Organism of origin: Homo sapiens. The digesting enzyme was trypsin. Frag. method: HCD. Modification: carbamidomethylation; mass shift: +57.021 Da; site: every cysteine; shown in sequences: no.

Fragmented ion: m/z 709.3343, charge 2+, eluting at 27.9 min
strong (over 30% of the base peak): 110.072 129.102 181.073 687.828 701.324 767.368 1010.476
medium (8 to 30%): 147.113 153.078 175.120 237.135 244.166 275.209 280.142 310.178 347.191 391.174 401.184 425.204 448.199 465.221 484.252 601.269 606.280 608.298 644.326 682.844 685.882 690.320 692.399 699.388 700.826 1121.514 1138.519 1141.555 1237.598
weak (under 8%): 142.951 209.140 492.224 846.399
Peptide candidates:
  (carb)-HVQGWPADHAEK (confidence 0.99)
Mods: carbamylation on the N-terminus; Elemental formula: C62H88N20O19; Calculated mass: 1416.6535 Da; Matched intensity: 48%; Source protein: WW domain-containing adapter protein with coiled-coil (WAC, Q9BTA9); Protein's organism: Homo sapiens; Stretches of unproven order: P6-D8, A10-E11
Fragment matches:
129.102  y(1)-H2O
767.368  y(7)
181.073  b(1)
1010.476  y(9)
110.072  H immonium
280.142  b(2)
147.113  y(1)
153.078  a(1)
391.174  b(3)-NH3
1121.514  y(10)-NH3
700.826  prec-NH3^2+
484.252  y(4)
1237.598  y(11)
1138.519  y(10)
465.221  b(4)
347.191  y(3)
448.199  b(4)-NH3
492.224  int. PADHA